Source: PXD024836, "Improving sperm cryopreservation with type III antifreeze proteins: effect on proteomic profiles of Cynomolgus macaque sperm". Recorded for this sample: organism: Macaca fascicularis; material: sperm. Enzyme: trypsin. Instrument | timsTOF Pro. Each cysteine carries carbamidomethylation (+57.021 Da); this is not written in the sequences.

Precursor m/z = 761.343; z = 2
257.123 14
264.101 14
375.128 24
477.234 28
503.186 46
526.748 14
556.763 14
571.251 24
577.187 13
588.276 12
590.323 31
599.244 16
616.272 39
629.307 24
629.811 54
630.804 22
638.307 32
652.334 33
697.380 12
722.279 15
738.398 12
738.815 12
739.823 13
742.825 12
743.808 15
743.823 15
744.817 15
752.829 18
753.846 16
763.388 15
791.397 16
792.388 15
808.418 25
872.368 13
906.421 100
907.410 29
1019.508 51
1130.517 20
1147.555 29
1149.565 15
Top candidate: DMQQLDSNLNSTR (confidence 0.99)
Elemental formula: C59H100N20O25S
Share of listed intensity explained: 59%
Order not fixed by the main ion series: D1-M2, S7-N8, N10-R13
Marked peaks: internal QQ = 257.123, b3 = 375.128, y4 = 477.234, b4 = 503.186, a5 = 588.276, y5 = 590.323, b5-17 = 599.244, b5 = 616.272, y11-18^2 = 629.307, y11-17^2 = 629.811, y11^2 = 638.307, precursor-17^2 = 752.829, y7 = 791.397, y8 = 906.421, y9 = 1019.508, y10-17 = 1130.517, y10 = 1147.555